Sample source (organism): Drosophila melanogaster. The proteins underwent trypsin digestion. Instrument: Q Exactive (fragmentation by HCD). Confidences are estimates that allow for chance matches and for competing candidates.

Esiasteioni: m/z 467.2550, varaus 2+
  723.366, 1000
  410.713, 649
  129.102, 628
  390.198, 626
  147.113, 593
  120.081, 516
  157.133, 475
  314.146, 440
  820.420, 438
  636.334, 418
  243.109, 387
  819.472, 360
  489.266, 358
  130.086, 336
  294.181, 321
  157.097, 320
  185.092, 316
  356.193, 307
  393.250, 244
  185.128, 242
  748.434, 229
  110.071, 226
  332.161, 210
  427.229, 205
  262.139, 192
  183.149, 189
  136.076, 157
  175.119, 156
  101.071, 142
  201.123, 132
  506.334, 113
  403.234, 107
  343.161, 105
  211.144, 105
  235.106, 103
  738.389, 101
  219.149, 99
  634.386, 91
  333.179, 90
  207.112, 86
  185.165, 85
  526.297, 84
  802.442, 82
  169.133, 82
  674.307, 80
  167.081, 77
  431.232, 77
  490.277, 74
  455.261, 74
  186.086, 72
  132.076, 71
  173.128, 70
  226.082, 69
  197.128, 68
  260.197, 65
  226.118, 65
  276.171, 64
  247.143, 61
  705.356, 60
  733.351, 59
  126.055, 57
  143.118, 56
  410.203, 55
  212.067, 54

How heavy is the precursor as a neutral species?
The m/z less the proton mass (1.00728), all multiplied by 2, is 932.495 Da.

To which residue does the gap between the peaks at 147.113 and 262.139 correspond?
Here the gap is 115.026, a match for aspartate (D) with its residue mass of 115.027.

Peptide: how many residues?
Number of residues: 9.

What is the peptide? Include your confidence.
- IPSFVGADK, probability 99%

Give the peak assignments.
| m/z | ion |
|---|---|
| 120.081 | Imm-F |
| 129.102 | y1-H2O+ |
| 130.086 | y1-NH3+ |
| 147.113 | y1+ |
| 157.097 | internal-VG |
| 167.081 | internal-PS-H2O |
| 183.149 | a2+ |
| 185.092 | internal-PS |
| 207.112 | internal-SF-CO |
| 211.144 | b2+ |
| 219.149 | internal-FV-CO |
| 235.106 | internal-SF |
| 247.143 | internal-FV |
| 262.139 | y2+ |
| 332.161 | internal-PSF |
| 333.179 | y3+ |
| 343.161 | internal-VGAD |
| 390.198 | y4+ |
| 410.713 | y8++ |
| 427.229 | b4-H2O+ |
| 431.232 | internal-PSFV |
| 489.266 | y5+ |
| 526.297 | b5-H2O+ |
| 636.334 | y6+ |
| 705.356 | y7-H2O+ |
| 723.366 | y7+ |
| 820.420 | y8+ |

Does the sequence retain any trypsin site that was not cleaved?
The peptide contains none.

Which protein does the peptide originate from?
LD30155p (lost, Q9VN21), residues 61 to 69.

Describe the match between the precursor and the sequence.
Expected m/z 467.2556; deviation -1.4 ppm.